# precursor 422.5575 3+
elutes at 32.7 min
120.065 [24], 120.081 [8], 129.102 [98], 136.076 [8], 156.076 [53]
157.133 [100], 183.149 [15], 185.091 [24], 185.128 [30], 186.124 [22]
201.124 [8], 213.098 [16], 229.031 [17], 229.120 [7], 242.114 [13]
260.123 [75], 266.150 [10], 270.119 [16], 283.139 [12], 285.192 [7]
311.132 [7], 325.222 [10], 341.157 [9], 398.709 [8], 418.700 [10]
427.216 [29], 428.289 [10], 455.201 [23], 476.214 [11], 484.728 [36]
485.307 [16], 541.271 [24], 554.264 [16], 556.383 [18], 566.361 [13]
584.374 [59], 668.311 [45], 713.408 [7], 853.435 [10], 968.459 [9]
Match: ALLDGKNVNAGGH, 99%
PTMs: none; Formula: C53H88N18O18; Calculated monoisotopic mass: 1264.6524 Da; Precursor error: -1.4 ppm; Species: Homo sapiens; Measured neutral mass: 1264.651 Da
Peak labels:
120.065 [24] (?), 120.081 [8] (?), 129.102 [98] (?), 136.076 [8] (?), 156.076 [53] (y1)
157.133 [100] (a2), 183.149 [15] (?), 185.091 [24] (?), 185.128 [30] (b2), 186.124 [22] (internal-GK)
201.124 [8] (internal-LD-CO), 213.098 [16] (y2), 229.031 [17] (?), 229.120 [7] (internal-LD), 242.114 [13] (?)
260.123 [75] (?), 266.150 [10] (?), 270.119 [16] (y3), 283.139 [12] (?), 285.192 [7] (?)
311.132 [7] (?), 325.222 [10] (?), 341.157 [9] (y4), 398.709 [8] (y8²⁺), 418.700 [10] (y9-NH3²⁺)
427.216 [29] (y9²⁺), 428.289 [10] (?), 455.201 [23] (y5), 476.214 [11] (y10-NH3²⁺), 484.728 [36] (y10²⁺)
485.307 [16] (?), 541.271 [24] (y11²⁺), 554.264 [16] (y6), 556.383 [18] (?), 566.361 [13] (?)
584.374 [59] (?), 668.311 [45] (y7), 713.408 [7] (?), 853.435 [10] (y9), 968.459 [9] (y10)

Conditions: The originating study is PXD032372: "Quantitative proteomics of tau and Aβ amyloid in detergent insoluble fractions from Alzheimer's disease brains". Organism: Homo sapiens. Sample details: material: frontal cortex; clinical group: Alzheimer's disease. The digest was prepared with Lys-N. Data were collected with HCD fragmentation on Orbitrap Eclipse.